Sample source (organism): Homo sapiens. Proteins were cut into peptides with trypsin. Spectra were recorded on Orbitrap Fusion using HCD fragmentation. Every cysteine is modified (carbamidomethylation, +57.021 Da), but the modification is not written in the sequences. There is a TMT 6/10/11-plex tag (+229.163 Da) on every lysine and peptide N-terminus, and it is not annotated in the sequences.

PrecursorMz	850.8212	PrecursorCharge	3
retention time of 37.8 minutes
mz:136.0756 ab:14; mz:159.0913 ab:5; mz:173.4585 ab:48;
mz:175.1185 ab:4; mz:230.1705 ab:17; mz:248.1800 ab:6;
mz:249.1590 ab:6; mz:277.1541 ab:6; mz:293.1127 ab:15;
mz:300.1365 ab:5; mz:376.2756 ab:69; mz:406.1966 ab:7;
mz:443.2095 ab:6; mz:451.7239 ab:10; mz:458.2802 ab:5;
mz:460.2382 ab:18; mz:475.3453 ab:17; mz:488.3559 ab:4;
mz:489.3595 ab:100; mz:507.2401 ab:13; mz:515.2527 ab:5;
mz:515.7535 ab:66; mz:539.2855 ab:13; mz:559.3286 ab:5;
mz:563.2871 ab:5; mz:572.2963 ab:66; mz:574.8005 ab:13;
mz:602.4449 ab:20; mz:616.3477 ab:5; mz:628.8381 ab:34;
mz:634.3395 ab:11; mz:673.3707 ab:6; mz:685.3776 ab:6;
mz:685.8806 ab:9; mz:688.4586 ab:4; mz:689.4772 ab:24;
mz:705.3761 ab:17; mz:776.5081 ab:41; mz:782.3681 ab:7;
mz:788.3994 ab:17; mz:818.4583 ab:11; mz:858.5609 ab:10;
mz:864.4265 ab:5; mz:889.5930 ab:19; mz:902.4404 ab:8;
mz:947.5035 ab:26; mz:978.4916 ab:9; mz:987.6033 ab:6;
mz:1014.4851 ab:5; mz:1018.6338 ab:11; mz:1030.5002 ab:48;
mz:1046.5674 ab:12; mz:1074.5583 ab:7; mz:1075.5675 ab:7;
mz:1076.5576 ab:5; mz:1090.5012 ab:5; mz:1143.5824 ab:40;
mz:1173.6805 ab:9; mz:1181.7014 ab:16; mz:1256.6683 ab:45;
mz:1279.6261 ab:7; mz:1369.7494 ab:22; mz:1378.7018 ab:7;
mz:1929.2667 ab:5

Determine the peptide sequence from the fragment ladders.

The precursor has m/z 850.8212 and charge 3+, which gives a neutral mass of 2549.442 Da.

y series, read from the C-terminus, beginning at water plus a proton (19.018):
y1 376.2756: +357.2578 = K(+229.16)
y2 489.3595: +113.0839 = L/I
y3 602.4449: +113.0854 = L/I
y4 689.4772: +87.0323 = S
y5 776.5081: +87.0309 = S
y6 889.5930: +113.0849 = L/I
y7 1018.6338: +129.0408 = E
y8 1181.7014: +163.0676 = Y
Final y -> MH+: 1368.75 = an unassigned stretch

b-ion ladder, read starting at the N-terminus, from a single proton (1.007):
b2 458.2802: +457.2729 = possibly D + L/I, or E + V, or M + P, after taking off the terminal +229.16 (order not shown)
b3 559.3286: +101.0484 = T
b4 616.3477: +57.0191 = G
b5 673.3707: +57.0230 = G
b6 788.3994: +115.0287 = D
b7 902.4404: +114.0410 = N
b8 1030.5002: +128.0598 = Q
b9 1143.5824: +113.0822 = L/I
b10 1256.6683: +113.0859 = L/I
b11 1369.7494: +113.0811 = L/I

Result: (457.2729 Da)TGGDNQLLLYELSSLLK, incomplete where a mass is shown. Any L could be I.

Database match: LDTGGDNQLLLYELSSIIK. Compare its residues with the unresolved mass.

457.2729 = [+229.1629]-LD (calculated 457.274)
Peptide mass: 2549.436 Da (calculated).

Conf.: 99%
Fragment matches: 376.2756 y1 | 489.3595 y2 | 602.4449 y3 | 689.4772 y4 | 776.5081 y5 | 889.5930 y6 | 1018.6338 y7 | 1181.7014 y8 | 458.2802 b2 | 559.3286 b3 | 616.3477 b4 | 673.3707 b5 | 788.3994 b6 | 902.4404 b7 | 1030.5002 b8 | 1143.5824 b9 | 1256.6683 b10 | 1369.7494 b11 | 249.1590 internal LY-CO | 277.1541 internal LY | 293.1127 internal YE | 406.1966 internal LYE | 136.0756 Imm-Y | 230.1705 intact tag
Looks chimeric with: YMNSGPVVAMVWEGLNVVK/3 at m/z 851.13, with 475.3453 y2 | 688.4586 y4 | 782.3681 b5 | 858.5609 y6 | 978.4916 b7 | 987.6033 y7 | 1173.6805 y8 | 1378.7018 b11